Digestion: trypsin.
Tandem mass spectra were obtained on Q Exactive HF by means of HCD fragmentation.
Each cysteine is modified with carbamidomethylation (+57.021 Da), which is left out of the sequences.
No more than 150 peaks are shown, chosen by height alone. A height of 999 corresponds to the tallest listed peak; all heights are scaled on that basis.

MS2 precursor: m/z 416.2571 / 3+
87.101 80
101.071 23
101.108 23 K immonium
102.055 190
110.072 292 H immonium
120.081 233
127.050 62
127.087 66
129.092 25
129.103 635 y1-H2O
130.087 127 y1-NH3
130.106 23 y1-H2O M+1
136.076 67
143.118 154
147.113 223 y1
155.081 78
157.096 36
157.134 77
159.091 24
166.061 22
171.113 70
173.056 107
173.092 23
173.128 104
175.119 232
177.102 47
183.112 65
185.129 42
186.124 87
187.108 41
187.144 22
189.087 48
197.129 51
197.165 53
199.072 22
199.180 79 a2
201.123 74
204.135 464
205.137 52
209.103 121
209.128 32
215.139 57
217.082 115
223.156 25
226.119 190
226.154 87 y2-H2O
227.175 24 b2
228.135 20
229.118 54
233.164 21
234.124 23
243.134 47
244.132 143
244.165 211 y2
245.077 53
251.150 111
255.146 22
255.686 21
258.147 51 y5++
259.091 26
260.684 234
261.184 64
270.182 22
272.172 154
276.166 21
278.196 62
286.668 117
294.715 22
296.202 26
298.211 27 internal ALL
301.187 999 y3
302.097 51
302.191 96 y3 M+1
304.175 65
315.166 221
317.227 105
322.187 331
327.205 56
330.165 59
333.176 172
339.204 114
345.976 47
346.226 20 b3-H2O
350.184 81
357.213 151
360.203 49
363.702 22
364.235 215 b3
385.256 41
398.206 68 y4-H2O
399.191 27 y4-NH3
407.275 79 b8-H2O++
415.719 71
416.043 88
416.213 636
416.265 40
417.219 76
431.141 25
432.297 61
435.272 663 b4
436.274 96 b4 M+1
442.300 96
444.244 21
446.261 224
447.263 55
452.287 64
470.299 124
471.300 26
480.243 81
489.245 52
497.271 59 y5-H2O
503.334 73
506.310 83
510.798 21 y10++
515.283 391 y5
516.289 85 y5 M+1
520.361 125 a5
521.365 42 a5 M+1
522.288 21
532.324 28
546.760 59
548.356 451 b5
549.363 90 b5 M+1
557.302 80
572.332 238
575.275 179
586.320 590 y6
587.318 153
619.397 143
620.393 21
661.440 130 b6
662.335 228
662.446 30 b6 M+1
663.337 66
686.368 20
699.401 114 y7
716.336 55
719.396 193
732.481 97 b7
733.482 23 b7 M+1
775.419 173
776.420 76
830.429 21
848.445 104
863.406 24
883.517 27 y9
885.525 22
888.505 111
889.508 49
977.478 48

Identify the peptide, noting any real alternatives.
LLHALLAVDGPK
P(correct): 99%
Probable co-eluting peptide: VGDEEFHLFR [z=3] - b2 157.096, y1 175.119, y2 322.187, y4 572.332, y5 719.396, y6 848.445, y7 977.478